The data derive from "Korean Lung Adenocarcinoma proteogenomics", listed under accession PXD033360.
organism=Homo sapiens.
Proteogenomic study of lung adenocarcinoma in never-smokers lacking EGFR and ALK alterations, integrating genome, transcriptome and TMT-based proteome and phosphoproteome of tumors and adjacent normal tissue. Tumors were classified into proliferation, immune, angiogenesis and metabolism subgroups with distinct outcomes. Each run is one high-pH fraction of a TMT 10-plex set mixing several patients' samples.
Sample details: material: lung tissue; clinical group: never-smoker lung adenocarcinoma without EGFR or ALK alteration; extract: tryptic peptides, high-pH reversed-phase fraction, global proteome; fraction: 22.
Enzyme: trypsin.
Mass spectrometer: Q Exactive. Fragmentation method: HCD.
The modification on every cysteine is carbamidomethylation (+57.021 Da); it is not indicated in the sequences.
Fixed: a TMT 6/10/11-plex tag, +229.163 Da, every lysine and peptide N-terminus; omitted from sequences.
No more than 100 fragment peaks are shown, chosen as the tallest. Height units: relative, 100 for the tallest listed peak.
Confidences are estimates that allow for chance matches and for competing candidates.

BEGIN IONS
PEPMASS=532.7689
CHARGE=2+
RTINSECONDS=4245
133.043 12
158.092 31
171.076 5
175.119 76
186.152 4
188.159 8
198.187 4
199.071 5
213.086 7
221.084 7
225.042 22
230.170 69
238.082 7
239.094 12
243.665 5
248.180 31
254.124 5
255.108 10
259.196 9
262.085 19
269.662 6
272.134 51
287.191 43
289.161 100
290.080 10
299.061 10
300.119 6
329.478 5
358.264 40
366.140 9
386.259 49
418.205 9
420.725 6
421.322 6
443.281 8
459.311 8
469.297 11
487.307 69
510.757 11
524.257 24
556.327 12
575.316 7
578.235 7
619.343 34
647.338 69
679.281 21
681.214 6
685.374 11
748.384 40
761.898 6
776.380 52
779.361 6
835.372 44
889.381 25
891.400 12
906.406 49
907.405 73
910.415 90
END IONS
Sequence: GVTCENR
Confidence: 99%
Precursor error: -4.8 ppm
Matched intensity: 61%
Bonds covered: 6 of 6
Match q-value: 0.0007
Protein: Ribosomal biogenesis protein LAS1L (LAS1L, Q9Y4W2)
Position in protein: 313-319
Order taken from the database: none
Marked peaks: y1 +R = 175.119; y2 +N = 289.161; y3 +E = 418.205; y4 +C = 578.235; y5 +T = 679.281; b1 +G = 287.191; b2 +V = 386.259; b3 +T = 487.307; b4 +C = 647.338; b5 +E = 776.380; y1-NH3 = 158.092; y2-NH3 = 272.134; b3-H2O = 469.297; a1 = 259.196; a2 = 358.264; a3 = 459.311; a4 = 619.343; a5 = 748.384; precursor-NH3²⁺ = 524.257; int(TC) = 262.085; int(CE) = 290.080; immonium C(cam) = 133.043; cleaved tag = 230.170